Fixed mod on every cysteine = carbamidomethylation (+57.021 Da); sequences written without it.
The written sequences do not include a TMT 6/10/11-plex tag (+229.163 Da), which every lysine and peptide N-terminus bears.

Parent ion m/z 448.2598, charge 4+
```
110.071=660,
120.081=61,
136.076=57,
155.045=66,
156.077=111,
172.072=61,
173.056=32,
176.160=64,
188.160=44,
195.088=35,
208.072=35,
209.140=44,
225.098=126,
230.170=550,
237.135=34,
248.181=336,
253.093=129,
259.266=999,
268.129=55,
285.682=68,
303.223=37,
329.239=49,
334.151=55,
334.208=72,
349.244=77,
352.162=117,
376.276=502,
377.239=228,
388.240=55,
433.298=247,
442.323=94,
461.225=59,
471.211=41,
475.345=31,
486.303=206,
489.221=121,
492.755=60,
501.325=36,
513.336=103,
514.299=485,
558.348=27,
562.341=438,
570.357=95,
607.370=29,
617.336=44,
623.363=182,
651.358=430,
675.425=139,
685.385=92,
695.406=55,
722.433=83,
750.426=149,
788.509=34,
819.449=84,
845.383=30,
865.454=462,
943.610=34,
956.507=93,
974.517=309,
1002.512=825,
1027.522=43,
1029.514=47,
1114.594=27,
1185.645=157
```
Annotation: 376.276: y_1, 562.341: y_3, 675.425: y_4, 788.509: y_5, 377.239: b_1, 514.299: b_2, 651.358: b_3, 750.426: b_4, 865.454: b_5, 1002.512: b_6, 492.755: b_6-18^2+, 349.244: a_1, 486.303: a_2, 623.363: a_3, 722.433: a_4, 974.517: a_6, 209.140: int(HV-28), 225.098: int(DH-28), 237.135: int(HV), 253.093: int(DH), 352.162: int(HVD), 489.221: int(HHVD), 110.071: immonium H, 120.081: immonium F, 230.170: whole tag
Peptide: FHHVDHLLDAK
Confidence in the match: 99%
Modified residues: only the fixed ones
Elemental formula: C77[13C]8H130N20[15N]2O20
Bonds covered: 9 of 10
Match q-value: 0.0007
From protein: Spore photoproduct lyase (splB, P37956)
Protein positions: 176-186
Taxon: Bacillus subtilis
Neutral mass: 1789.010 Da
Order not fixed by the main ion series: D9-A10

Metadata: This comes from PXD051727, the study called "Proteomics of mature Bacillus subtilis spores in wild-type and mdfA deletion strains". Species: Bacillus subtilis PY79. Experimental condition: strain: PY79; material: mature spores; extract: high pH reversed-phase peptide fraction; fraction: 5. Digestion was done with trypsin. These spectra were measured on Orbitrap Fusion.